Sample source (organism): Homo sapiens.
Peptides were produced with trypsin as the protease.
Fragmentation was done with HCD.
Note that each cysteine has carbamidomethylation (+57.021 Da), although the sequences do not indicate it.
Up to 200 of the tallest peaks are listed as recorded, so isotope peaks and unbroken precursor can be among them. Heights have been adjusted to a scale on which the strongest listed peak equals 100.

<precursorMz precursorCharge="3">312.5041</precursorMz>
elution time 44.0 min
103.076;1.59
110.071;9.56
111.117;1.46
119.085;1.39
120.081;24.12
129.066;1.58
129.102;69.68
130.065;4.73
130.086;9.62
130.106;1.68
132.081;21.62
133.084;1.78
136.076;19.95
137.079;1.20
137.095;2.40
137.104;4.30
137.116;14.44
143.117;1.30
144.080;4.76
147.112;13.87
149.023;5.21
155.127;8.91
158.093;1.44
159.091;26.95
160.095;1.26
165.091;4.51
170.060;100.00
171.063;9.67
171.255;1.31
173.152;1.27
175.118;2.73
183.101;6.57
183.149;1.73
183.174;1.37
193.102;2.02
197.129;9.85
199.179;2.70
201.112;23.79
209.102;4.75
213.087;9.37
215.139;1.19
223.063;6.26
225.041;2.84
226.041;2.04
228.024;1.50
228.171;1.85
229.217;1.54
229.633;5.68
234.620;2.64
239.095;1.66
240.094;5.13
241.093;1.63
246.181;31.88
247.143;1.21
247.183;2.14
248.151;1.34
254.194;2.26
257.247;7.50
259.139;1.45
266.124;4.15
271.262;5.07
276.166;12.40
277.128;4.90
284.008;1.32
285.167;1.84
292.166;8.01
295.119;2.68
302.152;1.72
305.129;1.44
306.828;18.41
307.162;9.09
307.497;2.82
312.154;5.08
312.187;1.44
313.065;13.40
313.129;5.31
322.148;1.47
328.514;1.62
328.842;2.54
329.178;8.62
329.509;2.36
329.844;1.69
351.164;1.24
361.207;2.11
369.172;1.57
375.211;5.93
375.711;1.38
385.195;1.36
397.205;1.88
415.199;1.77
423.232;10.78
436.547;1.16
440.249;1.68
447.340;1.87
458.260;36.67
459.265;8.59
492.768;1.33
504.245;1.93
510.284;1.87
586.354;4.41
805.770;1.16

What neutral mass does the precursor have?
934.490 Da; that is (m/z − 1.00728) times 3.

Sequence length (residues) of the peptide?
Peptide length = 7 residues.

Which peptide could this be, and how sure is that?
WYKPDVK (secure, 99%)

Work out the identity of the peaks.
* 129.102 = y1-H2O
* 130.086 = y1-NH3
* 130.106 = y1-H2O 13C
* 136.076 = Imm-Y
* 137.079 = Imm-Y 13C
* 147.112 = y1
* 159.091 = Imm-W
* 160.095 = Imm-W 13C
* 228.171 = y2-H2O
* 229.633 = y4²⁺
* 246.181 = y2
* 247.183 = y2 13C
* 285.167 = y5-NH3²⁺
* 306.828 = prec-NH3³⁺
* 307.162 = prec-NH3³⁺ 13C
* 307.497 = prec-NH3³⁺ 13C2
* 312.154 = int PDV
* 361.207 = y3
* 375.211 = y6²⁺
* 375.711 = y6²⁺ 13C
* 440.249 = y4-H2O
* 458.260 = y4
* 459.265 = y4 13C
* 504.245 = int YKPD
* 586.354 = y5

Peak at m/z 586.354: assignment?
The peak at m/z 586.354 is the ion y5, which here means the last 5 residues (KPDVK), charge 1+.